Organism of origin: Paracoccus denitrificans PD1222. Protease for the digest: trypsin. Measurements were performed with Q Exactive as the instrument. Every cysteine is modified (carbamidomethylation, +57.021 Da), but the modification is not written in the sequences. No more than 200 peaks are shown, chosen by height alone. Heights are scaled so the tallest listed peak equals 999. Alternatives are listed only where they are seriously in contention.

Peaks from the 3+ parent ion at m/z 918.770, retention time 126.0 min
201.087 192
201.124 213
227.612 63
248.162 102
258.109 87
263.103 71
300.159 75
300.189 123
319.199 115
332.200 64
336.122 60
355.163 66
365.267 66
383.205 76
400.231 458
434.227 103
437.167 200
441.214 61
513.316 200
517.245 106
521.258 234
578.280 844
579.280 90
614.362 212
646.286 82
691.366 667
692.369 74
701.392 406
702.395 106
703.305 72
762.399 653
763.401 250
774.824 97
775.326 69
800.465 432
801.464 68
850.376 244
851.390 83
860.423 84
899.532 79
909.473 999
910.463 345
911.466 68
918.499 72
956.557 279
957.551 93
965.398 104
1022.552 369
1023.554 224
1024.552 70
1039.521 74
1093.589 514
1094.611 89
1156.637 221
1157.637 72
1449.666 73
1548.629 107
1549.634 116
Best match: CKDIEGFDFTGYDIALFAIGSDATK
Confidence: 0.99
Next best: n/a
Modified residues: only the fixed ones | Calculated monoisotopic mass: 2753.2894 Da | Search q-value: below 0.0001 | Taxon: Paracoccus denitrificans | Measured neutral mass: 2753.288 Da
Identified fragments: 909.473 is y9, 578.280 is y6, 691.366 is y7, 762.399 is y8, 1093.589 is y11, 1022.552 is y10, 763.401 is y8 isotope, 850.376 is b7, 521.258 is y5, 1023.554 is y10 isotope, 437.167 is TGYD internal, 1549.634 is b13 isotope, 319.199 is y3, 1548.629 is b13, 517.245 is b4, 965.398 is b8, 434.227 is y4, 248.162 is y2, 774.824 is b13++, 579.280 is y6 isotope, 646.286 is b5, 300.159 is IEG internal, 692.369 is y7 isotope, 703.305 is b6, 263.103 is FD internal, 1024.552 is y10 2nd isotope, 775.326 is b13++ isotope, 332.200 is ALF internal, 336.122 is GYD internal